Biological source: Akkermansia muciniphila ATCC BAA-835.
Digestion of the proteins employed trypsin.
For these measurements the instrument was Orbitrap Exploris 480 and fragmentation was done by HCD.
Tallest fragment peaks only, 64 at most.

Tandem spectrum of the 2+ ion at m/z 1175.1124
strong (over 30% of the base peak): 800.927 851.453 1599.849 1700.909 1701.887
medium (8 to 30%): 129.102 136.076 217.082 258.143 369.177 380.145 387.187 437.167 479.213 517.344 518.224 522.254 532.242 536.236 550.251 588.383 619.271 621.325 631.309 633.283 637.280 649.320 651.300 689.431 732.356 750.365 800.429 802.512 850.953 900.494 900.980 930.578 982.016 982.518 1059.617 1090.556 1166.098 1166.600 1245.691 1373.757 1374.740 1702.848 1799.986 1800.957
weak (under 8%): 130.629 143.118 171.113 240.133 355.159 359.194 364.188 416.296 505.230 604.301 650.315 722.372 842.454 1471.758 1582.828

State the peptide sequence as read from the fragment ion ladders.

The precursor at m/z 1175.1124 with charge 2+ has a neutral mass of 2348.210 Da.

The y-ion series, read from the C-terminus, with a start of 19.018 (water plus a proton):
y ion 416.296: +397.278 = residues left unassigned
y ion 517.344: +101.048 = T
y ion 588.383: +71.039 = A
y ion 689.431: +101.048 = T
y ion 802.512: +113.081 = L/I
y ion 930.578: +128.066 = Q
y ion 1059.617: +129.039 = E
y ion 1245.691: +186.074 = W
y ion 1373.757: +128.066 = Q
y ion 1599.849: +226.092 = tentatively E + P, order unknown
y ion 1700.909: +101.060 = T
y ion 1799.986: +99.077 = V
From the last y ion to the whole peptide (MH+): 549.23 = residues left unassigned

Starting from a proton (1.007), the b series reads from the N-terminus:
b2 171.113: +170.106 = tentatively A + V, or G + L/I, order unknown
b3 258.143: +87.030 = S
b4 387.187: +129.044 = E
b5 550.251: +163.064 = Y
b6 649.320: +99.069 = V
b7 750.365: +101.045 = T

From these steps alone: [170.106]SEYVT[226.092]QWEQLTAT[397.278]. L stands for leucine or isoleucine, which have the same mass.

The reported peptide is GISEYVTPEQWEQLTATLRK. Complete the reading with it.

170.106 Da is GI, whose residues add up to 170.106.
226.092 Da is PE, whose residues add up to 226.095.
397.278 Da is LRK, whose residues add up to 397.280.
Peptide mass: 2348.201 Da (calculated).

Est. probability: 99%
Ions assigned: y(1)-H2O at 129.102, Imm-Y at 136.076, a(2) at 143.118, b(2) at 171.113, int. SE at 217.082, b(3)-H2O at 240.133, b(3) at 258.143, int. PEQ at 355.159, a(4) at 359.194, int. YVT at 364.188, b(4)-H2O at 369.177, int. SEY at 380.145, b(4) at 387.187, y(3) at 416.296, int. SEYV at 479.213, y(4) at 517.344, a(5) at 522.254, b(5)-H2O at 532.242, b(5) at 550.251, y(5) at 588.383, a(6) at 621.325, b(6)-H2O at 631.309, b(6) at 649.320, y(6) at 689.431, a(7) at 722.372, b(7)-H2O at 732.356, b(7) at 750.365, y(13)^2 at 800.429, y(13)^2+i at 800.927, y(7) at 802.512, y(14)^2 at 850.953, y(14)^2+i at 851.453, y(15)^2 at 900.494, y(8) at 930.578, y(16)^2 at 982.016, y(16)^2+i at 982.518, y(9) at 1059.617, parent-H2O^2 at 1166.098, parent-NH3^2 at 1166.600, y(10) at 1245.691, y(11) at 1373.757, y(13)-NH3 at 1582.828, y(13) at 1599.849, y(14) at 1700.909, y(15) at 1799.986